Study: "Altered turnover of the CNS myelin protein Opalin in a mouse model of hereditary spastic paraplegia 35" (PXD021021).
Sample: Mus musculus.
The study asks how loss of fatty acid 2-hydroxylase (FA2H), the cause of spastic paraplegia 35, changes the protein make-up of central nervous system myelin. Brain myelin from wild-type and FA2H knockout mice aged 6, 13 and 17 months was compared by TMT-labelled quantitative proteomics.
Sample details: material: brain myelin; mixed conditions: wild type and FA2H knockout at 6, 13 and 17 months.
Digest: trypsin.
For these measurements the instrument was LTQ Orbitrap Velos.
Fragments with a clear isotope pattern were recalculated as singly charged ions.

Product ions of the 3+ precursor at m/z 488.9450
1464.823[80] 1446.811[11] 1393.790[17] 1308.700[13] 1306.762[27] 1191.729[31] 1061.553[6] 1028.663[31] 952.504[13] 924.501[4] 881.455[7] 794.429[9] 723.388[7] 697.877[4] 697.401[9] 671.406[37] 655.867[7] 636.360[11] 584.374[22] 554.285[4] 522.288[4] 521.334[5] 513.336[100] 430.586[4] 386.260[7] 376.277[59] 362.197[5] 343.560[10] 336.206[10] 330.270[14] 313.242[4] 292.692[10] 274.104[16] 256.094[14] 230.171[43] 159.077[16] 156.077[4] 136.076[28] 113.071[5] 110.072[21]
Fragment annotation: 376.277 (y1 +K(+229.16)), 513.336 (y2 +H), 584.374 (y3 +A), 292.692 (y3++), 671.406 (y4 +S), 336.206 (y4++), 1028.663 (y5 +K(+229.16)), 1191.729 (y6 +Y), 1306.762 (y7 +D), 1393.790 (y8 +S), 697.401 (y8++), 159.077 (b2 +AS), 274.104 (b3 +D), 794.429 (b5 +YK(+229.16)), 881.455 (b6 +S), 952.504 (b7 +A), 256.094 (b3-H2O), 924.501 (a7), 1464.823 (parent), 521.334 (int(YK(+229.16))), 636.360 (int(DYK(+229.16))), 723.388 (int(SDYK(+229.16))), 110.072 (immonium H), 136.076 (immonium Y), 230.171 (tag ion)
Candidate peptides:
  ASDYK(+229.16)SAHK(+229.16) (confidence 0.99)
PTMs: a TMT 6/10/11-plex tag on K5 and a TMT 6/10/11-plex tag on K9; Chemical formula: C59[13C]8H107N15[15N]2O19; Monoisotopic mass: 1463.8138 Da; Precursor mass error: -0.4 ppm; Share of listed intensity explained: 86%; Neutral mass: 1463.813 Da; Residues whose order the peaks leave open: none